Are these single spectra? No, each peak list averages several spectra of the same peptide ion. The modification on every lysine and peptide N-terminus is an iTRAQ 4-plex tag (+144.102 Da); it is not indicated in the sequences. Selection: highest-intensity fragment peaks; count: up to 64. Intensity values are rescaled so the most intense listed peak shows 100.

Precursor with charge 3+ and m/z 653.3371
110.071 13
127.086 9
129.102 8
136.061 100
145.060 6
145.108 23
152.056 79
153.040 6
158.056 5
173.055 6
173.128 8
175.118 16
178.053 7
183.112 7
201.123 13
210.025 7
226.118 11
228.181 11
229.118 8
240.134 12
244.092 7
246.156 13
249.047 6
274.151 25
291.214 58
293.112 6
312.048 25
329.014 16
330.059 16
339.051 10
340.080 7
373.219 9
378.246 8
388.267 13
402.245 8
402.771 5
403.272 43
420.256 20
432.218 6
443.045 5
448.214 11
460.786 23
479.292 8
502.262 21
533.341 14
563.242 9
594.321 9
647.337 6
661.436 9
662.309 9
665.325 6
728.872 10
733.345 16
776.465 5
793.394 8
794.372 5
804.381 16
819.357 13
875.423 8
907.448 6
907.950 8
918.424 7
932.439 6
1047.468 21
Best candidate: EVEYEEDDKIEK [very high, 99%]
Mods: only the fixed ones | Formula: C77[13C]9H136N17[15N]3O31 | Explained intensity: 32%
Annotated peaks:
291.214 → y_1+
403.272 → y_4++
274.151 → b_1+
460.786 → y_5++
145.108 → intact tag
502.262 → b_3+
420.256 → y_2+
533.341 → y_3+
246.156 → a_1+
728.872 → y_9++
373.219 → b_2+
402.245 → y_2-H2O+
793.394 → y_10++
665.325 → b_4+
647.337 → y_8++
794.372 → b_5+

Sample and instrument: Source organism: Plasmodium falciparum. The method of fragmentation was HCD.